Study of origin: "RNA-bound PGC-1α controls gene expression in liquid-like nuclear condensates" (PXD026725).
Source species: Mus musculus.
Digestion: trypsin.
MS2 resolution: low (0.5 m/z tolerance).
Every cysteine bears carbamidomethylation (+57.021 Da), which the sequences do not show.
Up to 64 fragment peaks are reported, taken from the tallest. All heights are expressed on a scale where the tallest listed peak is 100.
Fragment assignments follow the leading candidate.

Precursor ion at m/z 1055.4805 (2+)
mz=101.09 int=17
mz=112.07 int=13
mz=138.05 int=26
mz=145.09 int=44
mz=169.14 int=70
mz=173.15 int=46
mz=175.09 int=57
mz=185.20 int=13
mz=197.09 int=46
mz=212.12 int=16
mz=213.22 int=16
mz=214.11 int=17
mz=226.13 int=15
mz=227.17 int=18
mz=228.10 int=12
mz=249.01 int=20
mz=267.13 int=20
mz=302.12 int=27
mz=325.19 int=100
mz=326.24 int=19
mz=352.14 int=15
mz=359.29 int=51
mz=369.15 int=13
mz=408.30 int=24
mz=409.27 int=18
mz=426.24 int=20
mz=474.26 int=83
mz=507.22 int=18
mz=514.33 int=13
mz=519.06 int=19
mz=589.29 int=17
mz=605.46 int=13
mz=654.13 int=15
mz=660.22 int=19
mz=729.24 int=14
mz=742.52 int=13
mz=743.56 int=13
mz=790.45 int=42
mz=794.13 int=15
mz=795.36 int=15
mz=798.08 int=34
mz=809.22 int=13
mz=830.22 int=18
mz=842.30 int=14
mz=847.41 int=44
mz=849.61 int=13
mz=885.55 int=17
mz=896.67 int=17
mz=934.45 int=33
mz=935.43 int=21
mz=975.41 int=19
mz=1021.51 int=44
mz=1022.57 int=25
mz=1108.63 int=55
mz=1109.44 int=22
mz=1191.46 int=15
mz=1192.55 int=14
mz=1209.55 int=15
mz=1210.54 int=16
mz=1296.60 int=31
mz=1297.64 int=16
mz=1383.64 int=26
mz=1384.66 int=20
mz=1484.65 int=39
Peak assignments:
m/z 175.09: y1
m/z 359.29: y3
m/z 474.26: y4
m/z 589.29: y5
m/z 790.45: y7
m/z 847.41: y8
m/z 934.45: y9
m/z 1021.51: y10
m/z 1108.63: y11
m/z 1209.55: y12
m/z 605.46: y12++
m/z 1296.60: y13
m/z 1383.64: y14
m/z 1484.65: y15
m/z 173.15: b2
m/z 302.12: b3
m/z 145.09: a2
m/z 935.43: y9 isotope
m/z 1022.57: y10 isotope
m/z 1109.44: y11 isotope
m/z 1297.64: y13 isotope
m/z 1384.66: y14 isotope
Best hit: TAEPVQTSSTSSSGNSDDAIR
Assignment confidence: 0.99
Formula: C82H136N26O39
Calculated mass: 2108.9458 Da
Precursor mass error: +0.3 ppm
Share of listed intensity explained: 47%
Bonds covered: 15 of 20
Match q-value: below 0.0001
Protein match: Homeobox protein cut-like 1 (Cux1, P53564)
Position in protein: 685-705
Neutral mass: 2108.946 Da